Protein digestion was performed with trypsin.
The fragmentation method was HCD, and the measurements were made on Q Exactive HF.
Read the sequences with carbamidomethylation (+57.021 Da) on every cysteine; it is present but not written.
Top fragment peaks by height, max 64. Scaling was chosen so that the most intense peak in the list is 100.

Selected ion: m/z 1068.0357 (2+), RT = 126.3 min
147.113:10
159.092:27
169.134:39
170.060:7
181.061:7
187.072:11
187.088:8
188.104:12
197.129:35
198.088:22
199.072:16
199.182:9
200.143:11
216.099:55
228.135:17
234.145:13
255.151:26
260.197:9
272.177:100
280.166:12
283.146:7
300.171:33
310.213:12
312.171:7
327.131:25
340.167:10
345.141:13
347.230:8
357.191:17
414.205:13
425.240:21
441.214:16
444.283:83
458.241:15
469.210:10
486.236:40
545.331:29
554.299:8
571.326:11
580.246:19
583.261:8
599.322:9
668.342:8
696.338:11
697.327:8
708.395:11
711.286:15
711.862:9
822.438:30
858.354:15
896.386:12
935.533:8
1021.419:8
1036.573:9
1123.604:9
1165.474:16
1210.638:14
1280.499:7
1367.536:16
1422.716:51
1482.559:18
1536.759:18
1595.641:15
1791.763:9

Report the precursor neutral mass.
2134.057 Da, from (m/z − 1.00728) × 2.

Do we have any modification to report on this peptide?
No, none to report.

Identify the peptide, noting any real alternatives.
WIGEINPDSSTINYTPSLK
Match confidence: 99%

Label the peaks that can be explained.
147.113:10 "y1"
159.092:27 "imm W"
169.134:39 "n/a"
170.060:7 "n/a"
181.061:7 "n/a"
187.072:11 "int. GE"
187.088:8 "n/a"
188.104:12 "n/a"
197.129:35 "n/a"
198.088:22 "n/a"
199.072:16 "n/a"
199.182:9 "n/a"
200.143:11 "n/a"
216.099:55 "n/a"
228.135:17 "int. IN"
234.145:13 "n/a"
255.151:26 "n/a"
260.197:9 "y2"
272.177:100 "a2"
280.166:12 "n/a"
283.146:7 "n/a"
300.171:33 "b2"
310.213:12 "n/a"
312.171:7 "n/a"
327.131:25 "int. NPD"
340.167:10 "n/a"
345.141:13 "n/a"
347.230:8 "y3"
357.191:17 "b3"
414.205:13 "n/a"
425.240:21 "n/a"
441.214:16 "n/a"
444.283:83 "y4"
458.241:15 "a4"
469.210:10 "n/a"
486.236:40 "b4"
545.331:29 "y5"
554.299:8 "n/a"
571.326:11 "a5"
580.246:19 "n/a"
583.261:8 "n/a"
599.322:9 "b5"
668.342:8 "n/a"
696.338:11 "b6-NH3"
697.327:8 "n/a"
708.395:11 "y6"
711.286:15 "n/a"
711.862:9 "y13(2+)"
822.438:30 "y7"
858.354:15 "n/a"
896.386:12 "n/a"
935.533:8 "n/a"
1021.419:8 "n/a"
1036.573:9 "y9"
1123.604:9 "y10"
1165.474:16 "n/a"
1210.638:14 "y11"
1280.499:7 "n/a"
1367.536:16 "n/a"
1422.716:51 "y13"
1482.559:18 "n/a"
1536.759:18 "y14"
1595.641:15 "n/a"
1791.763:9 "n/a"

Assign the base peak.
The signal at m/z 272.177 corresponds to a2, namely the first 2 residues (WI), charge 1+, minus CO.

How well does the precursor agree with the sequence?
Since the calculated m/z is 1068.0364, the error works out to -0.7 ppm.

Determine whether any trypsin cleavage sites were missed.
No site was missed.

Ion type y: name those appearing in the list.
y1, y2, y3, y4, y5, y6, y7, y9, y10, y11, y13 and y14.